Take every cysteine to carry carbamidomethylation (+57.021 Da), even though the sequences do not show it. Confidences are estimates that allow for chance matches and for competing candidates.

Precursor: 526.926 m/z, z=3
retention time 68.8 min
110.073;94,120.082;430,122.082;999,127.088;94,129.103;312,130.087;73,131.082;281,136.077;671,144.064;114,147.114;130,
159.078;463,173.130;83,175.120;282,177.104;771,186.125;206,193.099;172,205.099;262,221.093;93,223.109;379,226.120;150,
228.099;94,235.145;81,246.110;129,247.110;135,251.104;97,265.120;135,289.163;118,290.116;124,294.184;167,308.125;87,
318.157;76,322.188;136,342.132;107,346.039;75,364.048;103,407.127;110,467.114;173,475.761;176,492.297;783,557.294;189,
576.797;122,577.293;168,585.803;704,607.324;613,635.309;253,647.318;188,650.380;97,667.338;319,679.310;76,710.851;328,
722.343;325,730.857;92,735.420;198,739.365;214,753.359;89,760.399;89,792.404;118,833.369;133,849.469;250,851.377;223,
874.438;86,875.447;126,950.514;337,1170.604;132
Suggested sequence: TGSYGYTNKDGLFR (very high)
Chemical formula: C70H103N19O23 | Calculated mass: 1577.7474 Da | Matched intensity: 58% | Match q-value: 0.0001 | Species: Ixodes scapularis
Marked peaks:
110.073;94 (unassigned),120.082;430 (imm. F),122.082;999 (unassigned),127.088;94 (unassigned),129.103;312 (unassigned),130.087;73 (unassigned),131.082;281 (a2),136.077;671 (imm. Y),144.064;114 (unassigned),147.114;130 (unassigned),
159.078;463 (b2),173.130;83 (unassigned),175.120;282 (y1),177.104;771 (unassigned),186.125;206 (unassigned),193.099;172 (internal YG-28),205.099;262 (unassigned),221.093;93 (internal YG),223.109;379 (internal SY-28),226.120;150 (unassigned),
228.099;94 (b3-18),235.145;81 (unassigned),246.110;129 (b3),247.110;135 (internal YT-18),251.104;97 (internal SY),265.120;135 (internal YT),289.163;118 (unassigned),290.116;124 (internal GSY-18),294.184;167 (unassigned),308.125;87 (internal GSY),
318.157;76 (unassigned),322.188;136 (y2),342.132;107 (unassigned),346.039;75 (unassigned),364.048;103 (unassigned),407.127;110 (unassigned),467.114;173 (unassigned),475.761;176 (y8^2),492.297;783 (y4),557.294;189 (y9^2),
576.797;122 (y10-18^2),577.293;168 (y10-17^2),585.803;704 (y10^2),607.324;613 (y5),635.309;253 (unassigned),647.318;188 (unassigned),650.380;97 (unassigned),667.338;319 (y11^2),679.310;76 (unassigned),710.851;328 (y12^2),
722.343;325 (unassigned),730.857;92 (y13-17^2),735.420;198 (y6),739.365;214 (y13^2),753.359;89 (unassigned),760.399;89 (unassigned),792.404;118 (unassigned),833.369;133 (unassigned),849.469;250 (y7),851.377;223 (unassigned),
874.438;86 (unassigned),875.447;126 (unassigned),950.514;337 (y8),1170.604;132 (y10)

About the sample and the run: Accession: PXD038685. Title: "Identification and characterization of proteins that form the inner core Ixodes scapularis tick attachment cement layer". Species in the dataset: Ixodes scapularis and Oryctolagus cuniculus. Proteins were proteolysed with trypsin. Instrument for these spectra: Q Exactive HF.